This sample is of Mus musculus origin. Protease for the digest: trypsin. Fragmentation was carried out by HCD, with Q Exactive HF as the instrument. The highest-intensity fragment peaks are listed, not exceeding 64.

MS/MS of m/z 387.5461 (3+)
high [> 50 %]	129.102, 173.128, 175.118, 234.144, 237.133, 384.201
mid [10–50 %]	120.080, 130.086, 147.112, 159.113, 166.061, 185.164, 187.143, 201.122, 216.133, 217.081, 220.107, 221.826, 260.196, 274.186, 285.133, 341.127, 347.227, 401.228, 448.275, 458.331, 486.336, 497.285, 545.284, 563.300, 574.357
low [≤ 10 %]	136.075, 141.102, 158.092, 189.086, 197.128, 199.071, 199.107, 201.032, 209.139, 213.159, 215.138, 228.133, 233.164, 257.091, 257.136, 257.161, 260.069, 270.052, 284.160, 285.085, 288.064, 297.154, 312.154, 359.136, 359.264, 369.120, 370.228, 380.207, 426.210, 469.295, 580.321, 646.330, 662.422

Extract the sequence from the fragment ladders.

The precursor at m/z 387.5461, charge 3+, has a neutral mass of 1159.616 Da.

y ions read from the C-terminal end; the starting point is water plus a proton (19.018):
y1 147.112: +128.094 = K
y2 234.144: +87.032 = S
y3 347.227: +113.083 = L/I
y4 448.275: +101.048 = T
y5 563.300: +115.025 = D
Spacing between the final y ion and MH+: 597.32 = a gap, not read here

b ions: N-terminus first, starting mass one proton (1.007):
b2 237.133: +236.126 = a gap consistent with H + V
b3 384.201: +147.068 = F
b4 497.285: +113.084 = L/I

Between the cleavages of b 497.285 and y 563.300, by the precursor mass: 101.05 = T

Partial sequence: [236.126]FLTDTLSK. Each L may be isoleucine.

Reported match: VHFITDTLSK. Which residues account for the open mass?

VH accounts for the 236.126 gap (calc. 236.127).
The peptide's calculated mass is 1159.624 Da.

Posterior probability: 99%
Identified fragments: 147.112 -> y1 | 234.144 -> y2 | 347.227 -> y3 | 448.275 -> y4 | 563.300 -> y5 | 237.133 -> b2 | 384.201 -> b3 | 497.285 -> b4 | 129.102 -> y1-H2O | 130.086 -> y1-NH3 | 216.133 -> y2-H2O | 580.321 -> b5-H2O | 209.139 -> a2 | 173.128 -> int(LS-CO) | 187.143 -> int(IT-CO) | 189.086 -> int(TD-CO) | 197.128 -> int(IT-H2O) | 199.071 -> int(TD-H2O) | 201.122 -> int(LS) | 215.138 -> int(IT) | 217.081 -> int(TD) | 257.136 -> int(HF-CO) | 285.133 -> int(HF) | 120.080 -> Imm-F